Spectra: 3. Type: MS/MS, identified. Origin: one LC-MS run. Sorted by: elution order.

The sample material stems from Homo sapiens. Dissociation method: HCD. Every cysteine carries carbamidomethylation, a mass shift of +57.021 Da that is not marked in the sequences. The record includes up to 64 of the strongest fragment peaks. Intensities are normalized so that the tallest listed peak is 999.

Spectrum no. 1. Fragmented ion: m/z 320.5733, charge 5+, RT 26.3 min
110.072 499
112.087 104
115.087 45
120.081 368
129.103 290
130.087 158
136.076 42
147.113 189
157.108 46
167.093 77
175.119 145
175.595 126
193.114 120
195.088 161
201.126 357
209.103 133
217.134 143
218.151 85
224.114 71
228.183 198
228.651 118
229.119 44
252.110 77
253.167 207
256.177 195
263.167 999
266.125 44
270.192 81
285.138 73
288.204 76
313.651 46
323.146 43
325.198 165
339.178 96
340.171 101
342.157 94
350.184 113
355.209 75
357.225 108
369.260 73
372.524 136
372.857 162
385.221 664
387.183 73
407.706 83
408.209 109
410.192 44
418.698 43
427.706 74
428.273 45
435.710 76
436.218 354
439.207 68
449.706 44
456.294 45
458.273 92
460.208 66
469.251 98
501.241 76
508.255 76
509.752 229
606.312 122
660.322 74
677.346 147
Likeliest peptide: DIRVPFGHAHNHAK
Chance of being right: 99%
Annotated peaks: 110.072 -> imm(H) | 112.087 -> imm(R-NH3) | 120.081 -> imm(F) | 129.103 -> y1-H2O | 130.087 -> y1-NH3 | 147.113 -> y1 | 167.093 -> int(GH-CO) | 193.114 -> b3++ | 195.088 -> int(GH) | 201.126 -> a2 | 209.103 -> int(HA) | 218.151 -> y2 | 224.114 -> int(HN-CO) | 228.183 -> int(RV-CO) | 229.119 -> b2 | 252.110 -> int(HN) | 256.177 -> int(RV) | 266.125 -> int(GHA) | 270.192 -> int(IR) | 323.146 -> int(AHN) | 339.178 -> y6++ | 340.171 -> y9+++ | 342.157 -> int(FGH) | 355.209 -> y3 | 357.225 -> a3 | 369.260 -> int(IRV) | 372.524 -> y10+++ | 372.857 -> y10+++ isotope | 385.221 -> b3 | 407.706 -> y7++ | 427.706 -> y8-NH3++ | 436.218 -> y8++ | 439.207 -> int(PFGH) | 460.208 -> int(HAHN) | 469.251 -> y4 | 501.241 -> y9-NH3++ | 509.752 -> y9++ | 606.312 -> y5 | 660.322 -> y6-NH3 | 677.346 -> y6

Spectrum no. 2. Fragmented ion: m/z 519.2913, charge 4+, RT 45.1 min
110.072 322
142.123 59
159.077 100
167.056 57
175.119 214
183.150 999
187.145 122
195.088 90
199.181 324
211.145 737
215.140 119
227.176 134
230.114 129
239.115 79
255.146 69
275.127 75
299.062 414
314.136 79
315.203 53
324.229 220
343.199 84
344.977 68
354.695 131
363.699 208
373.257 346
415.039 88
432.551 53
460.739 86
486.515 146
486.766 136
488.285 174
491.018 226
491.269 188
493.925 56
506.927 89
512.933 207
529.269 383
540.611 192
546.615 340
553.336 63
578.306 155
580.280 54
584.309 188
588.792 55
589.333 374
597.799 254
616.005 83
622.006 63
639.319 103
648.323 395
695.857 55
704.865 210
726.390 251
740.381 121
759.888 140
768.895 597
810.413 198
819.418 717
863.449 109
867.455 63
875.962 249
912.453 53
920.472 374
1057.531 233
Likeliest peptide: LPLLTGAITHHGHHTDVVR
Chance of being right: 99%
Annotated peaks: 110.072 -> imm(H) | 159.077 -> int(TG) | 175.119 -> y1 | 183.150 -> a2 | 187.145 -> int(LT-CO) | 195.088 -> int(HG) | 199.181 -> int(LL-CO) | 211.145 -> b2 | 215.140 -> int(LT) | 227.176 -> int(LL) | 230.114 -> int(TGA) | 239.115 -> int(TH) | 275.127 -> int(HH) | 324.229 -> b3 | 343.199 -> int(LTGA) | 354.695 -> y6-H2O++ | 363.699 -> y6++ | 373.257 -> y3 | 432.551 -> y11+++ | 460.739 -> y8++ | 488.285 -> y4 | 491.018 -> y18++++ | 491.269 -> y18++++ isotope | 493.925 -> y13+++ | 512.933 -> y14+++ | 529.269 -> y9++ | 546.615 -> y15+++ | 553.336 -> int(PLLTGA) | 584.309 -> y16+++ | 588.792 -> y10-H2O++ | 589.333 -> y5 | 597.799 -> y10++ | 622.006 -> y17+++ | 639.319 -> y11-H2O++ | 648.323 -> y11++ | 695.857 -> y12-H2O++ | 704.865 -> y12++ | 726.390 -> y6 | 740.381 -> y13++ | 759.888 -> y14-H2O++ | 768.895 -> y14++ | 810.413 -> y15-H2O++ | 819.418 -> y15++ | 863.449 -> y7 | 867.455 -> y16-NH3++ | 875.962 -> y16++ | 920.472 -> y8 | 1057.531 -> y9

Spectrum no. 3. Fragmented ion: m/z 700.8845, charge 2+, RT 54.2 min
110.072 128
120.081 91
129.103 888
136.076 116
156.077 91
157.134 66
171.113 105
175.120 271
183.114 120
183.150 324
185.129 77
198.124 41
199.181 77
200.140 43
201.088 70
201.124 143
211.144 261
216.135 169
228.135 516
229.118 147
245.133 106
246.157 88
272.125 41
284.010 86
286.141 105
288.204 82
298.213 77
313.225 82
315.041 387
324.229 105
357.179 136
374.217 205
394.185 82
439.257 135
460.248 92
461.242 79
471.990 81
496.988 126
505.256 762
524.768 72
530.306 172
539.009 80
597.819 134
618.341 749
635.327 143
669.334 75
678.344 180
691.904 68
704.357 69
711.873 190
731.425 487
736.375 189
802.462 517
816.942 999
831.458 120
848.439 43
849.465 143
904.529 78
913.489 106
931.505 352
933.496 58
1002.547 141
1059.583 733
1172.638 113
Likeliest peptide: LDLGAEALIMQAR
Chance of being right: 99%
Annotated peaks: 175.120 -> y1 | 201.124 -> a2 | 229.118 -> b2 | 246.157 -> y2 | 272.125 -> int(AEA) | 286.141 -> int(DLG) | 298.213 -> int(ALI) | 357.179 -> int(DLGA) | 374.217 -> y3 | 505.256 -> y4 | 618.341 -> y5 | 731.425 -> y6 | 802.462 -> y7 | 913.489 -> y8-H2O | 931.505 -> y8 | 1002.547 -> y9